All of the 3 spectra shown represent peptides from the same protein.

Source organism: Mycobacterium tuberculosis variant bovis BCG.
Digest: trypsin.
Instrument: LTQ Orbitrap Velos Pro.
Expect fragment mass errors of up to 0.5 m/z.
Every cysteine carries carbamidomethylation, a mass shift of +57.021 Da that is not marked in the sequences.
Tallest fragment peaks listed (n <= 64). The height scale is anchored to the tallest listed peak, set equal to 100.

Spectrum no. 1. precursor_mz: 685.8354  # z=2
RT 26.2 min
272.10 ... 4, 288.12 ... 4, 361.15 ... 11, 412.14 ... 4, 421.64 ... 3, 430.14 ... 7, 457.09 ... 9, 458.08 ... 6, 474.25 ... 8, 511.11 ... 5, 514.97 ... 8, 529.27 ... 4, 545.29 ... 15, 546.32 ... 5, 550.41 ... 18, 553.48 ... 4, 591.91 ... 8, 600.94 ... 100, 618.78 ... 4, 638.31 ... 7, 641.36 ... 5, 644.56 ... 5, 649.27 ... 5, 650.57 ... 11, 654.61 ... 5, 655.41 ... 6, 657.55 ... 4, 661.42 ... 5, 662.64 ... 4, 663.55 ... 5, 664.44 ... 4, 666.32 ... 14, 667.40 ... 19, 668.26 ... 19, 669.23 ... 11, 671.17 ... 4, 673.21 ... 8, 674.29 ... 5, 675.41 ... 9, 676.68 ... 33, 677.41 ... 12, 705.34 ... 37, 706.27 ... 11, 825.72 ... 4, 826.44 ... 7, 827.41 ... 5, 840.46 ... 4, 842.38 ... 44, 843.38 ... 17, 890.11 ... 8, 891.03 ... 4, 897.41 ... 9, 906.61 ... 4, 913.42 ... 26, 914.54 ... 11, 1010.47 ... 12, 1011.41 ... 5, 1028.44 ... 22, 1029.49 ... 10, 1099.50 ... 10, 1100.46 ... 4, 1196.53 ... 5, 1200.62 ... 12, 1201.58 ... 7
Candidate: AVTADAHCALWR
Conf.: near certain, 99%
Peaks accounted for:
* 272.10 = b3
* 361.15 = y2
* 430.14 = a5
* 474.25 = y3
* 529.27 = b6
* 545.29 = y4
* 546.32 = y4 iso1
* 550.41 = y9^2
* 591.91 = y10-H2O^2
* 600.94 = y10^2
* 638.31 = a7
* 650.57 = y11^2
* 666.32 = b7
* 676.68 = parent-H2O^2
* 705.34 = y5
* 706.27 = y5 iso1
* 826.44 = b8
* 827.41 = b8 iso1
* 842.38 = y6
* 843.38 = y6 iso1
* 897.41 = b9
* 913.42 = y7
* 914.54 = y7 iso1
* 1010.47 = b10
* 1028.44 = y8
* 1029.49 = y8 iso1
* 1099.50 = y9
* 1100.46 = y9 iso1
* 1196.53 = b11
* 1200.62 = y10
* 1201.58 = y10 iso1

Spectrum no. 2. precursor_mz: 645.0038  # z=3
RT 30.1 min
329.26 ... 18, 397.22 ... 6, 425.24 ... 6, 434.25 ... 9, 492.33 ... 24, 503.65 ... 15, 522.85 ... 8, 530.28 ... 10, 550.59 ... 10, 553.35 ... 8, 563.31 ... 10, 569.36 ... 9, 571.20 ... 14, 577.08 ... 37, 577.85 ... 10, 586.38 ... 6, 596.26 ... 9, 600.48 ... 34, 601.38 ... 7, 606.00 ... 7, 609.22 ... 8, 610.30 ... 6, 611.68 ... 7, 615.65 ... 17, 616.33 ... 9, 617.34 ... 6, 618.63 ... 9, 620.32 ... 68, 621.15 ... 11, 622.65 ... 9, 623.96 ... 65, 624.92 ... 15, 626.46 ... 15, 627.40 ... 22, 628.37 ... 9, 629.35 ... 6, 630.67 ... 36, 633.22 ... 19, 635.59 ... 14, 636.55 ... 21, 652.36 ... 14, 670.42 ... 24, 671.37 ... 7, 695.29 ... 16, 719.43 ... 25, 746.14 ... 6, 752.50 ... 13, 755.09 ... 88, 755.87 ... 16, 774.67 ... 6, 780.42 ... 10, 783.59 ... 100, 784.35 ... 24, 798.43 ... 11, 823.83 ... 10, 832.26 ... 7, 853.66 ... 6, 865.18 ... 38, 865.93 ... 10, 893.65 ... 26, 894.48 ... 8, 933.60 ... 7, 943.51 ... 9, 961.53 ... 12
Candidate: FGYGPATTLHELTVDRR
Conf.: near certain, 99%
Peaks accounted for:
* 397.22 = a4
* 425.24 = b4
* 577.08 = y15^3
* 596.26 = y16^3
* 620.32 = y10^2
* 755.09 = y13^2
* 783.59 = y14^2
* 865.18 = y15^2
* 893.65 = y16^2

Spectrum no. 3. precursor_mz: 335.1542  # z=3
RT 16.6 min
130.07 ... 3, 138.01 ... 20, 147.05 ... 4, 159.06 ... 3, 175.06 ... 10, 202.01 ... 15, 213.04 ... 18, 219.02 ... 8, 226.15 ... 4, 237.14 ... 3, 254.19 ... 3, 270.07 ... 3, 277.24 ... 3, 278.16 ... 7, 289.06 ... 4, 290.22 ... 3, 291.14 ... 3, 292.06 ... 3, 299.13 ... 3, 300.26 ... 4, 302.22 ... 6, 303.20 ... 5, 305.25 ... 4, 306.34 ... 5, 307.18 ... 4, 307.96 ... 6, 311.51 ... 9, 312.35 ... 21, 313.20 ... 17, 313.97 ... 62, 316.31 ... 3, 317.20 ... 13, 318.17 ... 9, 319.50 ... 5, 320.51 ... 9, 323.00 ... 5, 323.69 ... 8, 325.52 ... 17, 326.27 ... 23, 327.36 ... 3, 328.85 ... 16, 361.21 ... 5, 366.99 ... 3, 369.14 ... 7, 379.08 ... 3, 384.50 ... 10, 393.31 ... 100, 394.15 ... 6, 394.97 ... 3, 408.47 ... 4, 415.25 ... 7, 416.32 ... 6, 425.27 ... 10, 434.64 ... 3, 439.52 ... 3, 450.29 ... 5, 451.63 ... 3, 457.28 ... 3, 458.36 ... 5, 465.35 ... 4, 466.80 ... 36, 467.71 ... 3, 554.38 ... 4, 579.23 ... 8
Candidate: AM[Oxidation]CAELHR
Conf.: near certain, 99%
Peaks accounted for:
* 175.06 = y1
* 213.04 = y3^2
* 219.02 = b2
* 312.35 = y2
* 379.08 = b3
* 393.31 = y6^2
* 425.27 = y3
* 450.29 = b4
* 466.80 = y7^2
* 554.38 = y4
* 579.23 = b5

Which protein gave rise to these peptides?
N-acetyltransferase Eis (eis, P9WFK7).

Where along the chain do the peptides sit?
AMCAELHR (99-106), FGYGPATTLHELTVDRR (129-145), AVTADAHCALWR (243-254).

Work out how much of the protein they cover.
The coverage comes to 37 of 402 residues, or 9%.